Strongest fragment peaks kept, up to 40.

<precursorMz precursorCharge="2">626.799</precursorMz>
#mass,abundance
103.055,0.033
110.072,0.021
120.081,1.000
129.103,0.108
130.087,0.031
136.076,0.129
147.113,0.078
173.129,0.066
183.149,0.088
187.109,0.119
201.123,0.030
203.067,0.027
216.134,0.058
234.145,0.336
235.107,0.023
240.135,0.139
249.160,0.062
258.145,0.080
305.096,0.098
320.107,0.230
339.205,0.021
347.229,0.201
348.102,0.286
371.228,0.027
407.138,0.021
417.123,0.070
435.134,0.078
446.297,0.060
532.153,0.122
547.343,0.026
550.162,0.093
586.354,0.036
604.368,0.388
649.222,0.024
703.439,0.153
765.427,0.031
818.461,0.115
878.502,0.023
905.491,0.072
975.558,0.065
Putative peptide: C(+39.99)GFSDVGTVISK
Match confidence: moderate
Observed mass: 1251.583 Da
Peak assignments:
ion	m/z
F immonium	120.081
y6+	604.368
y2+	234.145
b3+	348.102
a3+	320.107
y3+	347.229
y7+	703.439
internal-VGT-H2O	240.135
b5-H2O+	532.153
y8+	818.461
y1-H2O+	129.103
b5+	550.162
internal-VGT	258.145
y1+	147.113
b4+	435.134
y9+	905.491
b4-H2O+	417.123
internal-TV-CO	173.129
y4+	446.297
y2-H2O+	216.134
y6-H2O+	586.354
y1-NH3+	130.087
internal-TV	201.123
internal-GTVI	371.228
internal-SD	203.067
y5+	547.343
b6+	649.222
internal-FS	235.107
a4+	407.138

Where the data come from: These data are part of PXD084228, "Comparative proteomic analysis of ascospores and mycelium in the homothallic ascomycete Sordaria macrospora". The sample material stems from Sordaria macrospora. Mycelium (liquid SWG, 4 days) or ascospores (solid SWG, 9-12 days) ground in liquid nitrogen, lysed; 12% SDS-PAGE lanes cut into 6 slices, in-gel digestion, C18 STAGE tips; nanoLC C18 on Q Exactive HF, data-dependent top-10 HCD. The sample: genotype: wild type; medium: SWG medium. The enzyme used for digestion was trypsin. Instrument: Q Exactive HF (fragmentation by HCD).